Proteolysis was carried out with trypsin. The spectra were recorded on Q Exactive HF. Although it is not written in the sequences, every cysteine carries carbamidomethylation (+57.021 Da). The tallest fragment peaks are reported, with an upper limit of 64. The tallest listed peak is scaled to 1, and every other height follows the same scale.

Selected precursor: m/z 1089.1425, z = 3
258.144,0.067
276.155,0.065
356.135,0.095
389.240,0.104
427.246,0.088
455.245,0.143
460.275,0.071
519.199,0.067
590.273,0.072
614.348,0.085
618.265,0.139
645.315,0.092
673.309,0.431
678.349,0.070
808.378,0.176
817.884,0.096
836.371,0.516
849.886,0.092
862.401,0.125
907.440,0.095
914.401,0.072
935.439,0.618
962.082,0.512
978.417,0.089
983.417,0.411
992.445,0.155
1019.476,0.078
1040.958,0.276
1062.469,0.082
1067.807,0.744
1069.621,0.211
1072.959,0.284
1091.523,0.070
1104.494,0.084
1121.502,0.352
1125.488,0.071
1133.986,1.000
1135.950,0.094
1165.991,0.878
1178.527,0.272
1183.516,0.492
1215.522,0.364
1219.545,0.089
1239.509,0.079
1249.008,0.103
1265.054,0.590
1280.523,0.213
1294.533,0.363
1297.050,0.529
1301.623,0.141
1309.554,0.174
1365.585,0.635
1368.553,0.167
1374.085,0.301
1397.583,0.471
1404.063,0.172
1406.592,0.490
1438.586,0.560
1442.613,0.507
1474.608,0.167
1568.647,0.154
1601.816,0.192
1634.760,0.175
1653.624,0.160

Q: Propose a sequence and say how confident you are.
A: AFVHW[Dioxidation]YVGEGMEEGEFSEAREDM[Oxidation]AALEK (confidence 90%)

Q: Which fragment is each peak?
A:
| m/z | ion |
|---|---|
| 276.155 | y2 |
| 389.240 | y3 |
| 460.275 | y4 |
| 678.349 | y6 |
| 849.886 | y15^2 |
| 914.401 | y16^2 |
| 1072.959 | y19^2 |
| 1165.991 | y21^2 |
| 1215.522 | y22^2 |
| 1297.050 | y23^2 |
| 1474.608 | y25^2 |
| 983.417 | y25^3 |
| 455.245 | b4 |
| 673.309 | b5 |
| 836.371 | b6 |
| 935.439 | b7 |
| 992.445 | b8 |
| 1121.502 | b9 |
| 1178.527 | b10 |
| 1309.554 | b11 |
| 1438.586 | b12 |
| 1294.533 | b22^2 |
| 258.144 | y2-18 |
| 614.348 | y6-64 |
| 1301.623 | y12-64 |
| 1634.760 | y15-64 |
| 817.884 | y15-64^2 |
| 1040.958 | y19-64^2 |
| 1133.986 | y21-64^2 |
| 1183.516 | y22-64^2 |
| 1265.054 | y23-64^2 |
| 1397.583 | y24-17^2 |
| 1442.613 | y25-64^2 |
| 427.246 | a4 |
| 645.315 | a5 |
| 808.378 | a6 |
| 907.440 | a7 |
| 1067.807 | precursor-64^3 |
| 356.135 | HW[Dioxidation] internal |
| 519.199 | HW[Dioxidation]Y internal |
| 618.265 | VHW[Dioxidation]Y internal |